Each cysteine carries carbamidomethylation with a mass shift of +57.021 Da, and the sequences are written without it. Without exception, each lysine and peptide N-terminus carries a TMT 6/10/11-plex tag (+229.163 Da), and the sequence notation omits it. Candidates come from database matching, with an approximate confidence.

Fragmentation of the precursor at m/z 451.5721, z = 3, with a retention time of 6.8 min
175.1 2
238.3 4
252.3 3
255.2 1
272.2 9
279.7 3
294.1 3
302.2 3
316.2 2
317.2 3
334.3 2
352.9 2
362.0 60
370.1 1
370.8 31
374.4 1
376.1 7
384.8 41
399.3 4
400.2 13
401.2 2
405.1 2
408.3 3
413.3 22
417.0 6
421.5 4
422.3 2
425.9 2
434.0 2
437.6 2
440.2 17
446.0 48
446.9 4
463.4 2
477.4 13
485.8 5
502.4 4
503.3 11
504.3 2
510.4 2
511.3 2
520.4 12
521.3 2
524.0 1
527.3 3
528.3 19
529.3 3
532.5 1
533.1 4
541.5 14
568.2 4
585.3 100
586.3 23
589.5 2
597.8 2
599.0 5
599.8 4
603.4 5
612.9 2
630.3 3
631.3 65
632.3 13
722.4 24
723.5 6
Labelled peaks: 175.1: y1 +R, 272.2: y2 +P, 400.2: y3 +Q, 528.3: y4 +Q, 585.3: y5 +G, 722.4: y6 +H, 362.0: y6(2+), 317.2: b1 +S, 503.3: b2 +W, 631.3: b3 +Q, 384.8: b4(2+) +H, 413.3: b5(2+) +G, 477.4: b6(2+) +Q, 541.5: b7(2+) +Q, 603.4: a3, 401.2: y3 M+1, 504.3: b2 M+1, 529.3: y4 M+1, 586.3: y5 M+1, 632.3: b3 M+1, 723.5: y6 M+1
Top hit: SWQHGQQPR
How sure: secure, 99%
PTMs: only the fixed ones
Molecular formula: C56[13C]4H90N19[15N]O16
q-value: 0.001
Taxon: Mus musculus
Residues the ladder does not order: none

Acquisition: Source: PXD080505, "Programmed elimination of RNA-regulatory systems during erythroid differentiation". Organisms in this study: Homo sapiens and Mus musculus. Conditions of this sample: material: sorted blood reticulocytes; method: TMT multiplexed, SPS-MS3 with FAIMS; fraction: BPRP fraction 03. Proteins were cut into peptides with trypsin. Fragmentation used: CID. Fragment masses are of low resolution, good to about 0.5 m/z.